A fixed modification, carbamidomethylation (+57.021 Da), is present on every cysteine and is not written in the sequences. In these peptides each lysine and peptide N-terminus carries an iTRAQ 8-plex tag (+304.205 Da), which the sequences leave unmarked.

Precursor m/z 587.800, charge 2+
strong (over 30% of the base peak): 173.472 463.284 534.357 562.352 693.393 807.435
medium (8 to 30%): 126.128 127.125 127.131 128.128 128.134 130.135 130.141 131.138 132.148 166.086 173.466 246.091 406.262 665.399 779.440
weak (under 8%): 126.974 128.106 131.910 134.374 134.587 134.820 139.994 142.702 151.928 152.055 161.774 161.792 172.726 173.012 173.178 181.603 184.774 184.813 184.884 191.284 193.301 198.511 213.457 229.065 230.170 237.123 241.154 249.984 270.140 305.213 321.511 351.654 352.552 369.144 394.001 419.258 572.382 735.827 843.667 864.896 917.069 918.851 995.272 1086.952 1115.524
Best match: TGVMNMAF, probability 0.99
Molecular formula: C44[13C]7H83N12[15N]O14S2
Monoisotopic mass: 1173.5829 Da
Matched intensity: 51%
Bond coverage: 7 of 7
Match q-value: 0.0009
Source protein: U3 small nucleolar RNA-associated protein 14 (UTP14, Q04500)
Protein positions: 522-529
Protein's organism: Saccharomyces cerevisiae
Observed mass: 1173.585 Da
Specificity: one end was not made by the enzyme
Fragment matches: 562.352: b3, 463.284: b2, 693.393: b4, 807.435: b5, 534.357: a3, 166.086: y1, 406.262: b1, 779.440: a5, 246.091: internal MN, 665.399: a4, 237.123: y2, 305.213: tag ion

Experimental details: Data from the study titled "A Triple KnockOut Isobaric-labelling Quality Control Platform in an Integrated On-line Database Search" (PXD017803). The sample was taken from Saccharomyces cerevisiae. Enzyme used for proteolysis: trypsin. How were the ions fragmented? By HCD.